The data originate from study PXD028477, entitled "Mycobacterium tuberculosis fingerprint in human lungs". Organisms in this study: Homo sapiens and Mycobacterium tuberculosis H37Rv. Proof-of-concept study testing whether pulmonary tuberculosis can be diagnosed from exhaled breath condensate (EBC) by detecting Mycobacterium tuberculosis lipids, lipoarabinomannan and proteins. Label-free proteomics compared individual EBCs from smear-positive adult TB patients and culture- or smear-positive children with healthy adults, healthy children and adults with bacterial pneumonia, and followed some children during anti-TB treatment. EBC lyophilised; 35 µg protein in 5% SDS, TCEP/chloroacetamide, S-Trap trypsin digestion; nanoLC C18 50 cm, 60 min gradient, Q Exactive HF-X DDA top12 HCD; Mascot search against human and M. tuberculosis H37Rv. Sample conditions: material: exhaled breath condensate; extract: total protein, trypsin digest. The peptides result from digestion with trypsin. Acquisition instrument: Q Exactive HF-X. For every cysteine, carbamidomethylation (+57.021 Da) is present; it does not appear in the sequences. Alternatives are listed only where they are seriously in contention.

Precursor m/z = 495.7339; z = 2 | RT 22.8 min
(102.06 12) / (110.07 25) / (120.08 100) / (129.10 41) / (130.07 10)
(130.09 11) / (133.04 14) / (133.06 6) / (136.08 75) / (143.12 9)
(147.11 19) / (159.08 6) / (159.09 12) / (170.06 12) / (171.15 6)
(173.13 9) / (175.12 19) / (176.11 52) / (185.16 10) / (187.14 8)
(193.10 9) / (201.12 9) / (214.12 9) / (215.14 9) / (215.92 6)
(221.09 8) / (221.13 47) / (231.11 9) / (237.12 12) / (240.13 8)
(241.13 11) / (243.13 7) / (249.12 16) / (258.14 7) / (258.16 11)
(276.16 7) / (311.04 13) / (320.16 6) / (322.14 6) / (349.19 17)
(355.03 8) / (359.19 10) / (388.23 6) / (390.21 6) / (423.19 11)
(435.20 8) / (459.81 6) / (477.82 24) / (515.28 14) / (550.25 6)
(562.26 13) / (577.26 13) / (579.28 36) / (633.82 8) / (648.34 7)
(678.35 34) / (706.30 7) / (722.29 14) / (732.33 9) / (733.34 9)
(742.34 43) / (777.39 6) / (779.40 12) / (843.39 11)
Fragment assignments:
147.11,y1 +K
276.16,y2 +E
423.19,y3 +M[+15.9949]
579.28,y5 +GV
742.34,y6 +Y
843.39,y7 +T
249.12,b2 +FT
129.10,y1-18
130.09,y1-17
258.14,y2-18
359.19,y3-64
515.28,y5-64
562.26,y5-17
678.35,y6-64
779.40,y7-64
231.11,b2-18
221.13,a2
193.10,internal YG-28
221.09,internal YG
320.16,internal YGV
322.14,internal TYG
102.06,E immonium
120.08,F immonium
136.08,Y immonium
Leading candidate: FTYGVM[+15.9949]EK
Probability correct: 99%
Modifications: oxidation on M6; Chemical formula: C45H67N9O14S; Calculated monoisotopic mass: 989.4528 Da; Precursor mass error: +0.4 ppm; Matched intensity: 56%; Source protein: Small ribosomal subunit protein uS4 (rpsD, P9WH35); Residues: 58-65; Neutral mass: 989.453 Da